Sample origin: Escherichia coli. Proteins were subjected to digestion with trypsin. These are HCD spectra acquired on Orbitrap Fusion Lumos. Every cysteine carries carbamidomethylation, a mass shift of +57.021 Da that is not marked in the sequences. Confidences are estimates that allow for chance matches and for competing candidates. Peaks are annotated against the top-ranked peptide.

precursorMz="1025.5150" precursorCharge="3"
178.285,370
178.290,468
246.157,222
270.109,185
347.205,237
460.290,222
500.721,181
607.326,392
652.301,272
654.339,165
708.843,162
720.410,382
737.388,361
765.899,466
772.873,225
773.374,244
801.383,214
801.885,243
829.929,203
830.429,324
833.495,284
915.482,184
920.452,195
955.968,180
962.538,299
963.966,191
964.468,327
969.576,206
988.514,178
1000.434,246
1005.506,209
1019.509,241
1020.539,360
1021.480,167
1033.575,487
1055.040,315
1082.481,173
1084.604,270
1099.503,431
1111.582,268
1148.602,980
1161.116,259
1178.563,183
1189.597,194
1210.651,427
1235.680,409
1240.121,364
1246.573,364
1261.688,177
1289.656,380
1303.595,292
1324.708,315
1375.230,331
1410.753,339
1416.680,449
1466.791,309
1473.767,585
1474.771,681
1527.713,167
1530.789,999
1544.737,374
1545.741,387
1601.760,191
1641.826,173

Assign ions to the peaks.
y2 +AR = 246.16, y3 +T = 347.21, y4 +L = 460.29, y5 +M(+15.99) = 607.33, y6 +I = 720.41, y7 +L = 833.50, y8 +E = 962.54, y9 +A = 1033.58, y10 +D = 1148.60, y11 +I = 1261.69, y13 +PD = 1473.77, y13²⁺ = 737.39, y14 +G = 1530.79, y14²⁺ = 765.90, y15²⁺ +Q = 829.93, y18²⁺ +FGL = 988.51, b5 = 654.34, b8 +GCE = 1000.43, b8²⁺ = 500.72, b9 +V = 1099.50, b10 +F = 1246.57, b11 +G = 1303.60, b11²⁺ = 652.30, b12 +L = 1416.68, b12²⁺ = 708.84, b13 +Q = 1544.74, b13²⁺ = 772.87, b14 +G = 1601.76, b14²⁺ = 801.38, b17²⁺ +PDI = 963.97, b18²⁺ +D = 1021.48, y9-CH4SO = 969.58, y10-CH4SO = 1084.60, y14-CH4SO = 1466.79, y15-NH3 = 1641.83, b9-NH3 = 1082.48, b13-NH3 = 1527.71, precursor-H2O³⁺ = 1019.51, internal GPD = 270.11, b13²⁺ iso1 = 773.37, b14²⁺ iso1 = 801.89, y15²⁺ iso1 = 830.43, b17²⁺ iso1 = 964.47, y13 iso1 = 1474.77, b13 iso1 = 1545.74

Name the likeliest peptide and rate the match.
QFHQLGCEVFGLQGPDIDAELIM(+15.99)LTAR
Match confidence: 0.99